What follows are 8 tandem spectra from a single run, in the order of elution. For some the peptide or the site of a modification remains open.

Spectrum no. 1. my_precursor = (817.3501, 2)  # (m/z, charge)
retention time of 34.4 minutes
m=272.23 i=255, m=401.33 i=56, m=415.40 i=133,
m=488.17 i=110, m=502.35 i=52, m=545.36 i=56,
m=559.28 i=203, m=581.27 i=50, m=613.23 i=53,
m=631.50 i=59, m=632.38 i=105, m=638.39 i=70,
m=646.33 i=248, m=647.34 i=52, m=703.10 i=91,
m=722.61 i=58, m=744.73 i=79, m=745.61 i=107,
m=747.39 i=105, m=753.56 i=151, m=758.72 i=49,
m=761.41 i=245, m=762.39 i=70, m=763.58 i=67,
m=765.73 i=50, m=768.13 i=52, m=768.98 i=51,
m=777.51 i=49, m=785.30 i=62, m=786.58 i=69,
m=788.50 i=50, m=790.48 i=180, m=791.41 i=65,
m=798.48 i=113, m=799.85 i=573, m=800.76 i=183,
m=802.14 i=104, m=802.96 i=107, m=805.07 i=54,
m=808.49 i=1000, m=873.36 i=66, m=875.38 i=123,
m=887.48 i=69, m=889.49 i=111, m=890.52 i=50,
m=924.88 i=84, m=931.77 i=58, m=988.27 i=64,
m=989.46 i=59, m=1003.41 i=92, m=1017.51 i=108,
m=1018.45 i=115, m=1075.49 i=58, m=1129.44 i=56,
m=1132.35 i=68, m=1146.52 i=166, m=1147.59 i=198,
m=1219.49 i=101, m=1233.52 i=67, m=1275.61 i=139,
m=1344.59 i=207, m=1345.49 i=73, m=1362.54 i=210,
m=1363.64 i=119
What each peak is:
ion	m/z
y2	272.23
y3	415.40
y4	502.35
y5	559.28
y6	646.33
y7	761.41
y8	889.49
y9	1017.51
y10	1146.52
y11	1275.61
y11++	638.39
y12++	703.10
y13++	753.56
b5	488.17
b8	873.36
b10	1075.49
b11	1132.35
b12	1219.49
b13	1362.54
y10-NH3	1129.44
b13-H2O	1344.59
precursor-H2O++	808.49
y6 M+1	647.34
y7 M+1	762.39
y8 M+1	890.52
b13 M+1	1363.64
Candidates, best first: {"GATEEEQQDSGSE(+14.02)PR": "very likely, 85%", "anything else": "long shot, 15%"}
Theoretical neutral mass: 1632.6863 Da
Share of listed intensity explained: 53%
Protein's organism: Mus musculus
Precursor neutral mass: 1632.686 Da

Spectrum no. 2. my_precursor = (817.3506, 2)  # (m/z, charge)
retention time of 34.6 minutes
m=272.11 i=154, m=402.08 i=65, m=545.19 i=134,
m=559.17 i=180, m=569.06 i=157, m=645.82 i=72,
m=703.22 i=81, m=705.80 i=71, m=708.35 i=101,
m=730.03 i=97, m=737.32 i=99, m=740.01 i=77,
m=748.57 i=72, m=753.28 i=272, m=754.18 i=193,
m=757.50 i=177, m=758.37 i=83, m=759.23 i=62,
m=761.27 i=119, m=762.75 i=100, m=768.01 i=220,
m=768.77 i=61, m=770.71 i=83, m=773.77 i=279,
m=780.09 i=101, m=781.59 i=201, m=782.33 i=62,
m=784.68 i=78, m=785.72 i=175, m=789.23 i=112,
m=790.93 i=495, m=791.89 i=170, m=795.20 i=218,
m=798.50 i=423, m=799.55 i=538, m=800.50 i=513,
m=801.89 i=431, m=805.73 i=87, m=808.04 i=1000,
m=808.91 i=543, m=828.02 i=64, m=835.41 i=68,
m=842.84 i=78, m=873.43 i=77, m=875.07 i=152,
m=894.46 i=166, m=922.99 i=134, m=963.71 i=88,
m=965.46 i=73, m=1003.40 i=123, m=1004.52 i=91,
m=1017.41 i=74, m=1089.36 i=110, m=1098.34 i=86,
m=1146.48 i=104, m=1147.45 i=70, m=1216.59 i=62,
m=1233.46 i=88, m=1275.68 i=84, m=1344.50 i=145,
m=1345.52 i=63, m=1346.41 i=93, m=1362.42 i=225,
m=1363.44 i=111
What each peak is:
ion	m/z
y2	272.11
y5	545.19
y8	875.07
y9	1003.40
y11	1275.68
y13++	753.28
b10	1089.36
b12	1233.46
b13	1362.42
b13-H2O	1344.50
y10 or b11	1146.48
precursor-H2O++	808.04
y9 M+1	1004.52
b13 M+1	1363.44
Candidates, best first: {"GATEEE(+14.02)QQDSGSEPR": "toss-up, 55%", "GATEE(+14.02)EQQDSGSEPR": "long shot, 25%", "GATE(+14.02)EEQQDSGSEPR": "long shot, 5%", "anything else": "long shot, 15%"}
Protein's organism: Mus musculus
Precursor neutral mass: 1632.687 Da

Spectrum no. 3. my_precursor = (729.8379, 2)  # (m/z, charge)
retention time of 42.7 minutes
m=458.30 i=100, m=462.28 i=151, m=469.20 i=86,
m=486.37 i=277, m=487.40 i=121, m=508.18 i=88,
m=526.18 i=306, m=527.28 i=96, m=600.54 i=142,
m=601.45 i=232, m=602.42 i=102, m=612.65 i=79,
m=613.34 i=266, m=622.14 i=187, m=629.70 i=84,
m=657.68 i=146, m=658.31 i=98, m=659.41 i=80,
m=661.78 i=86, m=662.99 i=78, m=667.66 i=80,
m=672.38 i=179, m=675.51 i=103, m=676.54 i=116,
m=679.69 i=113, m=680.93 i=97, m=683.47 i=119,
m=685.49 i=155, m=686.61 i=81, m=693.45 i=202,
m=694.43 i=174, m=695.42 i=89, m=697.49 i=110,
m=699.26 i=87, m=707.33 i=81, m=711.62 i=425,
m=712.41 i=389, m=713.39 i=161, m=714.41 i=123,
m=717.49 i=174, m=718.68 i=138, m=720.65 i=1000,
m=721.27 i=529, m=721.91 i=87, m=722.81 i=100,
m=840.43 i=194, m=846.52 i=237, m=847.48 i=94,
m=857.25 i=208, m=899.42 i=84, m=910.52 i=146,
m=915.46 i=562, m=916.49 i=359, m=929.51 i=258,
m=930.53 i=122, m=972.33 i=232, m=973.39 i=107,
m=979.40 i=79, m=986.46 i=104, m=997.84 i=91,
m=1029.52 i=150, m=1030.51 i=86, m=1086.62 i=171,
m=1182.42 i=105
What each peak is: none made
Candidates, best first: none found
Precursor neutral mass: 1457.661 Da

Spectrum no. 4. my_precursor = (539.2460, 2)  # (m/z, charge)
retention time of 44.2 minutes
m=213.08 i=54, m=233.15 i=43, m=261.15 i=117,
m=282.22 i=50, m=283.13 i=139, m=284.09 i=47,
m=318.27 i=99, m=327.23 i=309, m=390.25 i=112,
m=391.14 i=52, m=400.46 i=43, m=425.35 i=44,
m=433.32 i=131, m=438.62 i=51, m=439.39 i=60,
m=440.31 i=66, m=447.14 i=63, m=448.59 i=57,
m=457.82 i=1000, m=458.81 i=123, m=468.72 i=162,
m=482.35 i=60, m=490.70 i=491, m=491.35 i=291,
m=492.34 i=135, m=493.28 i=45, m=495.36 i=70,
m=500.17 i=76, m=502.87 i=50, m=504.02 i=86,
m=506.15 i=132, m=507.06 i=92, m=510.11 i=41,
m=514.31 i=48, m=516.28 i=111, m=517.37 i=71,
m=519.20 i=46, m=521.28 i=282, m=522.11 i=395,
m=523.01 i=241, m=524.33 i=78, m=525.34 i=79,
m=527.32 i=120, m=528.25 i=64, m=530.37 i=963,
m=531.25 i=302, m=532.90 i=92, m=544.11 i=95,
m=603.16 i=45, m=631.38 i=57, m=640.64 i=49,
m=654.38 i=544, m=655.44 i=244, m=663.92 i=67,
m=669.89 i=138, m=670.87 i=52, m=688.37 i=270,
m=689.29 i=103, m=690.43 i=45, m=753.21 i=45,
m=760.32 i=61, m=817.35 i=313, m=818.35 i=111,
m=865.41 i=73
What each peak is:
ion	m/z
y2	318.27
y4	544.11
y6	688.37
y7	817.35
y8++	457.82
b2	261.15
b3	390.25
b7	760.32
y4-NH3	527.32
b5-H2O	516.28
a2	233.15
precursor-H2O++	530.37
y6 M+1	689.29
y7 M+1	818.35
Candidates, best first: {"YPEGSPEE(+14.02)R": "likely, 75%", "YPEGSPE(+14.02)ER": "long shot, 10%", "anything else": "long shot, 15%"}
Protein's organism: Mus musculus
Precursor neutral mass: 1076.477 Da

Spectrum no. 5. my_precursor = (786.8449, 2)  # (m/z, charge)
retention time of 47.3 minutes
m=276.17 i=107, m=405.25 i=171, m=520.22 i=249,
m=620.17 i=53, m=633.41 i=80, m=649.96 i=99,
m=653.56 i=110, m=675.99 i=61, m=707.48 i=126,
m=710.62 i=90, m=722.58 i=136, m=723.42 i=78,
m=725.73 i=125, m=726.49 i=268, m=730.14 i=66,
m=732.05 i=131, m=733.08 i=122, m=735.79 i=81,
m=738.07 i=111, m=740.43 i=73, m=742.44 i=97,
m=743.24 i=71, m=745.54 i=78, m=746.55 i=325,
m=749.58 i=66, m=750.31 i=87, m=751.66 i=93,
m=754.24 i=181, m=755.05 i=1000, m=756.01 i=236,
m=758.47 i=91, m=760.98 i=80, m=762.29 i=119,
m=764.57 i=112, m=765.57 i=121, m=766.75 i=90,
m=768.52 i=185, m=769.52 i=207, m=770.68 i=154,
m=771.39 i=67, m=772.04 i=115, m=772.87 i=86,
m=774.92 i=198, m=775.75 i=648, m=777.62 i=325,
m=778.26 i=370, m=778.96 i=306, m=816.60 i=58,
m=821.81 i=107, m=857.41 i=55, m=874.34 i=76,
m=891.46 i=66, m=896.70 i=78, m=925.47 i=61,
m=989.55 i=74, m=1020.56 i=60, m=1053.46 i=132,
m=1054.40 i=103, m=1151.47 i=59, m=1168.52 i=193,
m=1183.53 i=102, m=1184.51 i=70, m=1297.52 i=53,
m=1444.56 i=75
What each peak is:
ion	m/z
y2	276.17
y3	405.25
y4	520.22
y5	633.41
y6	762.29
y7	891.46
y8	1020.56
y9	1183.53
y11	1444.56
b8	1053.46
b9	1168.52
b10	1297.52
y7-NH3	874.34
b9-NH3	1151.47
precursor-H2O++	778.26
b8 M+1	1054.40
y9 M+1	1184.51
Candidates, best first: {"KNM(+15.99)YEEEIN(+0.98)ETR": "near certain, 99%"}
Theoretical neutral mass: 1571.6774 Da
Share of listed intensity explained: 22%
Protein's organism: Mus musculus
Precursor neutral mass: 1571.675 Da

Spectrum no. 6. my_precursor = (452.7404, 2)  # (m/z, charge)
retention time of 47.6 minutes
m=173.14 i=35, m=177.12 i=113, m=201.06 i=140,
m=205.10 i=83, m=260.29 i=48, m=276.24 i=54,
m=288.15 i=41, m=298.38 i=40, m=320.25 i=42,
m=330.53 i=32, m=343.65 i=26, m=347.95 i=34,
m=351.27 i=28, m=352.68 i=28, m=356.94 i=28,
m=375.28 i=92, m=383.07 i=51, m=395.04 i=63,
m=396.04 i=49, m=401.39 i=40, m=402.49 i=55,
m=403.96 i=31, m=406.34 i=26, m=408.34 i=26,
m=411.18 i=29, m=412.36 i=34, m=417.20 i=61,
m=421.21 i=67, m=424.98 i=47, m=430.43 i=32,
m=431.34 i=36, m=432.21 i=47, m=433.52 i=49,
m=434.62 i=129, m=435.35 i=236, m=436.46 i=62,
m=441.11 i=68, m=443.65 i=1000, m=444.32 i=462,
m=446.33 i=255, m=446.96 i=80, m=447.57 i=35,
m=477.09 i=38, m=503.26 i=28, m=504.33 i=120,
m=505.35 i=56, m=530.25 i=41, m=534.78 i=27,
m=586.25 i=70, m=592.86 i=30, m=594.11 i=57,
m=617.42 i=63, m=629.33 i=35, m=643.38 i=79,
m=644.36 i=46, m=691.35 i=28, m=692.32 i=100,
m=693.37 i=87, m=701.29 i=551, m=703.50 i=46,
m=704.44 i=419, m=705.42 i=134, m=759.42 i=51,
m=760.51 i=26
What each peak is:
ion	m/z
y2	276.24
y3	375.28
y4	504.33
y5	617.42
y6	704.44
b2	201.06
b3	288.15
b4	401.39
b5	530.25
b6	629.33
a2	173.14
precursor-H2O++	443.65
y6 M+1	705.42
Candidates, best first: {"AESLQ(+0.98)VTR": "near certain, 99%"}
Theoretical neutral mass: 903.4662 Da
Share of listed intensity explained: 36%
Protein's organism: Mus musculus
Precursor neutral mass: 903.466 Da

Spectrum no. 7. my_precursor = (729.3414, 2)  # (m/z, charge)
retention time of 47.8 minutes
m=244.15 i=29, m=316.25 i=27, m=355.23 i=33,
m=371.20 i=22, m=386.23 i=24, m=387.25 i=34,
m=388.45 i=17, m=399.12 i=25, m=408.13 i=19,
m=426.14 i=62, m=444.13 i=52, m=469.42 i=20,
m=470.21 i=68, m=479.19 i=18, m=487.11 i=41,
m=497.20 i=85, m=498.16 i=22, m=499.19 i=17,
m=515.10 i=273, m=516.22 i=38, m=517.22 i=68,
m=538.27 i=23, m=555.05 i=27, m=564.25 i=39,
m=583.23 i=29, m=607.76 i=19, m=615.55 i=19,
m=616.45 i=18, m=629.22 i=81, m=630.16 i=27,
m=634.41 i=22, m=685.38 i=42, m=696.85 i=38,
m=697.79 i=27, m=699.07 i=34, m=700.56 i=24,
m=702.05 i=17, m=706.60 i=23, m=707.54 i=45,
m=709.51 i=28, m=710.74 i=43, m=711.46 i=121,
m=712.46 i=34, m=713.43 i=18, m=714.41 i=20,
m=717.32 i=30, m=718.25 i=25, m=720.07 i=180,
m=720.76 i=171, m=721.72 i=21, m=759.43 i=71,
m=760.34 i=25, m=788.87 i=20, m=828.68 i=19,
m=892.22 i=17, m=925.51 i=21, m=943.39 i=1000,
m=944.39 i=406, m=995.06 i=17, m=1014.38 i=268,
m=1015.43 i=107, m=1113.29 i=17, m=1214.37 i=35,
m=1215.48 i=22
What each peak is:
ion	m/z
y2	244.15
y7	759.43
y9	943.39
y10	1014.38
y13++	629.22
b5	444.13
b6	515.10
b8	699.07
b13	1214.37
y4-H2O	470.21
b5-H2O	426.14
b6-H2O	497.20
a6	487.11
precursor-H2O++	720.07
b6-H2O M+1	498.16
b6 M+1	516.22
y7 M+1	760.34
y9 M+1	944.39
y10 M+1	1015.43
b13 M+1	1215.48
Candidates, best first: {"AEDGAAPSPSSE(+14.02)TPK": "very likely, 85%", "anything else": "long shot, 15%"}
Theoretical neutral mass: 1456.6682 Da
Share of listed intensity explained: 68%
Protein's organism: Mus musculus
Precursor neutral mass: 1456.668 Da

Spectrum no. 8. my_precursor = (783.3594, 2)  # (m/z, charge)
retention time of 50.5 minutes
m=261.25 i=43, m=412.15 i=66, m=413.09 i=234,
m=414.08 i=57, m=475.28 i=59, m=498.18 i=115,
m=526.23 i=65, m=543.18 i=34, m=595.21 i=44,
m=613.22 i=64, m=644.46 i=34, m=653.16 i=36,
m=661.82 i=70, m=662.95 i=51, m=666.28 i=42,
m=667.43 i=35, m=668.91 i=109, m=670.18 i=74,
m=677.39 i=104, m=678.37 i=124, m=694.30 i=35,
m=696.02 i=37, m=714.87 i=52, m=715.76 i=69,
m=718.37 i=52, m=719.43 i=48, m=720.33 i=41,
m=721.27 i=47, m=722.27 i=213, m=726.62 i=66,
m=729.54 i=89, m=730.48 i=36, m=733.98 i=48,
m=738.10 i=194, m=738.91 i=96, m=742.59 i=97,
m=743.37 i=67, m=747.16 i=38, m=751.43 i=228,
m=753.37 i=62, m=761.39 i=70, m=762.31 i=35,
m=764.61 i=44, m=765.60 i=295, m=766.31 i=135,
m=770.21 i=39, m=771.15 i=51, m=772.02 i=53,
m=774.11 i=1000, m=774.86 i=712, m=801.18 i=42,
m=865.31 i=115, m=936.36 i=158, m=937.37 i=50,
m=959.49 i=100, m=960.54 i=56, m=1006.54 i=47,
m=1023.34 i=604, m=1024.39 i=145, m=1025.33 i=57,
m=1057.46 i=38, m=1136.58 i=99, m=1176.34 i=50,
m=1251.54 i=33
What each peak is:
ion	m/z
y2	261.25
y4	475.28
y6	718.37
y7	865.31
y8	936.36
y9	1023.34
y10	1136.58
y11	1251.54
y12++	661.82
b5	543.18
b4-H2O	412.15
b4-NH3	413.09
b5-NH3	526.23
b6-NH3	613.22
b9-NH3	959.49
precursor-H2O++	774.11
b4-NH3 M+1	414.08
y8 M+1	937.37
b9-NH3 M+1	960.54
y9 M+1	1024.39
Candidates, best first: {"QN(+0.98)ADISAM(+15.99)QDTINK": "very likely, 95%"}
Theoretical neutral mass: 1564.7039 Da
Share of listed intensity explained: 44%
Protein's organism: Mus musculus
Precursor neutral mass: 1564.704 Da

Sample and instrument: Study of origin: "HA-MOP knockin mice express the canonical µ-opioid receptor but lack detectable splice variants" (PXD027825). Organism: Mus musculus. Conditions of this sample: material: brain HA immunoprecipitate, HA-MOP gel band; genotype: HA-MOP knock-in (HA-tagged Oprm1); treatment: etonitazene; dose: 30 µg/kg i.p; time: 30 min; extract: anti-HA immunoprecipitation, in-gel tryptic digest. Protein digestion was performed with trypsin. Which instrument and fragmentation? LTQ Orbitrap Velos and CID. Low-resolution MS/MS; allow 0.5 m/z on fragment masses.